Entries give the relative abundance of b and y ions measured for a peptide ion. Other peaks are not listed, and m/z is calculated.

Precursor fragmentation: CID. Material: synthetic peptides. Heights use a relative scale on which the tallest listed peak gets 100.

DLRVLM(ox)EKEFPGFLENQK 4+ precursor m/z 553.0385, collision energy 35
193.113	1 b3++;
195.111	1 y3++;
229.118	1 b2;
259.632	1 y4++;
275.171	1 y2;
299.190	1 b5++;
316.174	16 y5++;
334.520	1 b8+++;
372.707	2 b6++;
385.219	1 b3;
389.214	15 y3;
389.708	15 y6++;
418.219	1 y7++;
426.557	1 b10+++;
437.229	1 b7++;
446.235	1 y11+++;
458.908	2 b11+++;
466.745	2 y8++;
484.288	2 b4;
489.249	1 y12+++;
501.276	4 b8++;
518.257	50 y4;
526.938	8 b13+++;
564.632	9 b14+++;
565.797	2 b9++;
597.372	2 b5;
604.801	1 y10++;
607.647	5 b15+++;
631.341	25 y5;
639.332	8 b10++;
645.661	1 b16+++;
661.012	3 y16+++;
668.848	1 y11++;
688.347	4 b17+++;
698.707	6 y17+++;
716.369	77 b12++;
733.370	1 y12++;
744.407	2 b6;
778.409	3 y6;
789.903	100 b13++;
806.887	1 y13++;
835.431	2 y7;
846.445	6 b14++;
863.429	1 y14++;
873.450	1 b7;
910.966	1 b15++;
932.484	1 y8;
967.988	1 b16++;
1001.545	1 b8;
1047.556	1 y17++;
1079.552	1 y9;
1130.587	1 b9

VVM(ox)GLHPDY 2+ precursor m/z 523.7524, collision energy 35
182.081	4 y1;
199.144	20 b2;
266.114	1 y4++;
297.108	3 y2;
327.176	1 b6++;
346.180	23 b3;
351.166	1 y6++;
394.161	23 y3;
403.201	3 b4;
424.684	27 y7++;
433.215	16 b8++;
474.218	22 y8++;
516.285	11 b5;
531.220	6 y4;
644.304	4 y5;
653.344	20 b6;
701.325	53 y6;
750.397	1 b7;
848.361	100 y7;
865.424	8 b8;
947.429	5 y8

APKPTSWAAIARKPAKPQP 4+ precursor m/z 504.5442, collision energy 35
149.100	1 b3++;
169.097	4 b2;
235.142	2 y4++;
244.129	7 y2;
248.150	1 b5++;
270.661	4 y5++;
297.192	5 b3;
307.859	1 y8+++;
319.187	9 y6++;
331.538	4 y9+++;
341.182	6 y3;
369.233	10 y10+++;
383.235	4 y7++;
384.706	19 b7++;
392.912	26 y11+++;
394.245	3 b4;
416.591	39 y12+++;
417.572	5 b12+++;
420.224	24 b8++;
455.743	13 b9++;
460.270	16 b13+++;
469.277	19 y4;
478.617	39 y13+++;
492.621	12 b14+++;
495.293	100 b5;
496.804	44 y9++;
507.628	1 y14+++;
512.285	4 b10++;
516.300	3 b15+++;
540.314	15 y5;
541.311	6 y15+++;
553.346	43 y10++;
573.662	35 y16+++;
582.325	17 b6;
588.864	94 y11++;
591.349	10 b17+++;
616.360	40 y17+++;
624.383	89 y12++;
634.035	52 b18+++;
637.367	11 y6;
648.711	15 y18+++;
689.901	9 b13++;
717.422	10 y13++;
738.428	1 b14++;
765.462	2 y7;
768.404	14 b7;
773.946	2 b15++;
811.462	3 y15++;
839.441	6 b8;
859.989	6 y16++;
886.520	1 b17++;
910.478	4 b9;
921.563	1 y8;
972.562	1 y18++

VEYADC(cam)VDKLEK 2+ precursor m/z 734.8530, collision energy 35
229.118	7 b2;
276.155	4 y2;
366.219	1 y6++;
389.239	7 y3;
392.182	11 b3;
446.234	2 y7++;
463.219	3 b4;
503.747	7 y8++;
517.334	32 y4;
539.266	11 y9++;
540.737	1 b9++;
578.246	7 b5;
597.279	1 b10++;
620.798	100 y10++;
632.361	13 y5;
661.800	2 b11++;
685.319	17 y11++;
738.276	1 b6;
837.345	5 b7;
891.460	27 y7;
952.372	12 b8;
1006.487	28 y8;
1077.525	25 y9;
1080.467	3 b9;
1193.551	9 b10;
1240.588	19 y10;
1322.593	21 b11;
1369.630	1 y11

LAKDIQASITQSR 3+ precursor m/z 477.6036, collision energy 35
157.115	1 b3++;
175.119	1 y1;
185.128	3 b2;
195.608	1 y3++;
214.629	1 b4++;
246.132	4 y4++;
262.151	11 y2;
271.171	1 b5++;
302.674	8 y5++;
313.223	6 b3;
335.200	17 b6++;
346.190	8 y6++;
370.719	16 b7++;
381.709	10 y7++;
390.210	21 y3;
414.235	18 b8++;
428.250	4 b4;
445.738	2 y8++;
470.777	5 b9++;
491.257	100 y4;
502.280	1 y9++;
521.301	13 b10++;
541.334	4 b5;
559.794	1 y10++;
585.330	12 b11++;
604.341	22 y5;
623.841	13 y11++;
659.360	3 y12++;
669.393	9 b6;
691.373	16 y6;
740.430	9 b7;
762.410	11 y7;
827.462	10 b8;
940.546	3 b9;
1003.553	1 y9;
1041.594	1 b10

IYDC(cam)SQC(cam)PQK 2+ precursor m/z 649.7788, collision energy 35
275.171	1 y2;
277.155	18 b2;
372.224	34 y3;
374.176	1 y6++;
392.182	12 b3;
454.192	2 y7++;
511.705	15 y8++;
532.255	34 y4;
552.212	6 b4;
593.237	32 y9++;
639.244	3 b5;
660.313	9 y5;
747.345	22 y6;
767.303	15 b6;
907.376	26 y7;
927.333	21 b7;
1022.403	100 y8;
1024.386	3 b8;
1152.445	11 b9;
1185.466	4 y9

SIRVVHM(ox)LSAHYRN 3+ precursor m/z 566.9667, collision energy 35
201.123	5 b2;
278.184	1 b5++;
289.162	27 y2;
295.146	6 y4++;
346.714	54 b6++;
357.224	7 b3;
374.180	11 y6++;
420.231	78 b7++;
430.722	13 y7++;
452.225	31 y3;
456.293	23 b4;
476.773	45 b8++;
504.240	37 y8++;
520.289	30 b9++;
555.361	100 b5;
555.808	55 b10++;
589.284	32 y4;
622.304	5 y10++;
624.338	21 b11++;
660.321	30 y5;
671.838	8 y11++;
692.420	46 b6;
705.869	7 b12++;
747.353	57 y6;
749.888	10 y12++;
783.920	70 b13++;
806.430	3 y13++;
839.456	3 b7;
860.437	23 y7;
952.540	4 b8;
1007.473	3 y8;
1039.572	1 b9;
1110.609	2 b10;
1144.532	1 y9

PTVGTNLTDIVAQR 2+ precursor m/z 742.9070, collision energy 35
298.176	6 b3;
303.178	12 y2;
355.198	7 b4;
374.215	46 y3;
456.245	14 b5;
473.283	32 y4;
515.288	8 y9++;
565.812	4 y10++;
570.288	22 b6;
586.367	50 y5;
594.323	19 y11++;
643.857	41 y12++;
683.372	18 b7;
694.381	14 y13++;
701.394	32 y6;
802.442	100 y7;
899.447	26 b9;
915.526	39 y8;
1012.531	13 b10;
1029.569	62 y9;
1111.599	19 b11;
1130.616	21 y10;
1182.636	10 b12;
1187.638	62 y11;
1286.706	18 y12;
1310.695	14 b13;
1387.754	2 y13

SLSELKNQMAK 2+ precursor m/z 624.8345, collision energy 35
201.123	23 b2;
218.150	8 y2;
288.155	8 b3;
296.150	2 y5++;
349.190	8 y3;
386.714	2 b7++;
416.739	18 y7++;
417.198	18 b4;
450.743	5 b8++;
477.249	7 y4;
481.260	10 y8++;
516.263	15 b9++;
524.776	100 y9++;
530.282	10 b5;
551.782	5 b10++;
581.318	15 y10++;
591.292	55 y5;
658.377	2 b6;
719.387	59 y6;
772.420	7 b7;
832.471	46 y7;
900.479	8 b8;
961.514	18 y8;
1031.519	15 b9;
1048.546	47 y9;
1102.556	30 b10

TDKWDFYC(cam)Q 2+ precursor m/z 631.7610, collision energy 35
217.082	4 b2;
307.107	63 y2;
345.177	11 b3;
397.179	1 b6++;
470.170	62 y3;
478.711	1 b7++;
523.724	1 y7++;
531.256	19 b4;
558.726	10 b8++;
581.237	1 y8++;
617.239	49 y4;
646.283	51 b5;
732.266	19 y5;
793.352	81 b6;
918.345	29 y6;
956.415	100 b7;
1046.440	25 y7;
1116.446	77 b8;
1161.467	1 y8

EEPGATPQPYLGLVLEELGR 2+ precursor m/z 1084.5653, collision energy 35
345.224	1 y3;
356.145	1 b3;
413.167	1 b4;
474.267	1 y4;
484.204	1 b5;
585.251	3 b6;
603.310	1 y5;
679.888	1 y12++;
682.304	1 b7;
716.394	4 y6;
743.917	1 y13++;
792.443	5 y14++;
810.363	2 b8;
815.462	3 y7;
842.967	6 y15++;
878.486	1 y16++;
907.416	1 b9;
928.546	1 y8;
955.523	100 y18++;
985.568	6 y9;
1020.044	1 y19++;
1070.479	1 b10;
1098.652	2 y10;
1183.563	1 b11;
1240.584	1 b12;
1261.715	1 y11;
1353.668	1 b13;
1358.768	17 y12;
1452.737	1 b14;
1486.826	1 y13;
1565.821	1 b15;
1583.879	31 y14;
1684.927	5 y15;
1694.864	1 b16;
1755.964	1 y16;
1812.985	1 y17;
1823.906	1 b17;
1910.038	1 y18;
1936.990	1 b18;
1994.012	1 b19

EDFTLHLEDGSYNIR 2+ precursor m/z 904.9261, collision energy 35
288.203	1 y2;
392.145	2 b3;
402.246	5 y3;
477.220	1 y8++;
493.193	4 b4;
493.235	4 b8++;
565.309	6 y4;
579.259	1 b10++;
602.291	28 y10++;
606.277	4 b5;
652.341	6 y5;
658.833	11 y11++;
704.307	1 b12++;
709.357	94 y12++;
709.363	94 y6;
743.336	31 b6;
761.328	1 b13++;
782.891	82 y13++;
817.870	1 b14++;
824.390	37 y7;
840.405	11 y14++;
856.420	39 b7;
953.432	76 y8;
985.463	17 b8;
1066.516	90 y9;
1100.490	46 b9;
1157.511	3 b10;
1203.575	100 y10;
1244.543	3 b11;
1316.659	17 y11;
1407.606	2 b12;
1417.707	3 y12;
1521.649	3 b13;
1564.775	1 y13;
1634.733	4 b14

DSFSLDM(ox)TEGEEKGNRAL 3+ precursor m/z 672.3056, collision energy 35
203.066	1 b2;
203.139	1 y2;
329.703	2 y6++;
350.135	4 b3;
359.240	2 y3;
394.225	3 y7++;
437.167	6 b4;
473.283	1 y4;
487.257	9 y9++;
530.305	5 y5;
550.251	13 b5;
551.778	7 y10++;
602.302	7 y11++;
658.399	5 y6;
733.333	89 y13++;
743.306	4 b13++;
771.817	7 b14++;
787.442	2 y7;
789.875	51 y14++;
812.313	4 b7;
828.838	4 b15++;
833.391	100 y15++;
906.889	29 b16++;
906.925	29 y16++;
913.361	2 b8;
916.485	1 y8;
942.407	8 b17++;
950.441	2 y17++;
973.506	1 y9;
1042.403	2 b9;
1099.425	4 b10;
1102.549	1 y10;
1228.467	1 b11